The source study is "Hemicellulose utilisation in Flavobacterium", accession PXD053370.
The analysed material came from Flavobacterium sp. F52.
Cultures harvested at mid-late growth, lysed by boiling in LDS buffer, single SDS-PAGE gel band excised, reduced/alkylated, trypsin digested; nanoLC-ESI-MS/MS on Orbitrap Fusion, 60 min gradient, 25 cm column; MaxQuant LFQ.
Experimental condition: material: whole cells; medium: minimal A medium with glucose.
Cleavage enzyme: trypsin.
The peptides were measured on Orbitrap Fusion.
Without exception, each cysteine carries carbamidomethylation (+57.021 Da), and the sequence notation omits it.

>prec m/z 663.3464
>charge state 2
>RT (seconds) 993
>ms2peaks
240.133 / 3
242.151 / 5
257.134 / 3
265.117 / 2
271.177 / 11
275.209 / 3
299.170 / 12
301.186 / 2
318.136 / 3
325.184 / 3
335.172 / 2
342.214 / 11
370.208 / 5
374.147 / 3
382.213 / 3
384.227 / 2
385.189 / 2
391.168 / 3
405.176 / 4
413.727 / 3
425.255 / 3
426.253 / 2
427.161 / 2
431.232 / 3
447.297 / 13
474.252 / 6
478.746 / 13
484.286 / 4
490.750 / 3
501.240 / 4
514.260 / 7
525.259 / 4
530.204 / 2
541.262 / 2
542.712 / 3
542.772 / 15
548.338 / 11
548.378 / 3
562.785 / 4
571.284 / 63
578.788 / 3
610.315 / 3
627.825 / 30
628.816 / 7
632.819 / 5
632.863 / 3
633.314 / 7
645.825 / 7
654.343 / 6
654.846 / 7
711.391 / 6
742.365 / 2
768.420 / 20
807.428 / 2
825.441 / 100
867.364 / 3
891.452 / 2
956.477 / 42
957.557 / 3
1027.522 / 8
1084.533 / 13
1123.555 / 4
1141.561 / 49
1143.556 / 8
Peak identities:
- y8, 825.441
- y12++, 571.284
- y12, 1141.561
- y9, 956.477
- y13++, 627.825
- y7, 768.420
- y11++, 542.772
- y11, 1084.533
- y4, 447.297
- y9++, 478.746
- b4, 299.170
- y5, 548.338
- a4, 271.177
- a5, 342.214
- y10, 1027.522
- y10++, 514.260
- parent-H2O++ iso1, 654.846
- parent-H2O++, 654.343
- y6, 711.391
- b5, 370.208
- b3, 242.151
- b6, 501.240
- y12-H2O, 1123.555
- y2, 275.209
- internal TAK, 301.186
- y8-H2O, 807.428
- internal YT, 265.117
Leading candidate: ALGGAMGGYTTAKK (secure, 99%)
Calculated mass: 1324.6809 Da
Precursor error: -2.0 ppm
Explained intensity: 78%
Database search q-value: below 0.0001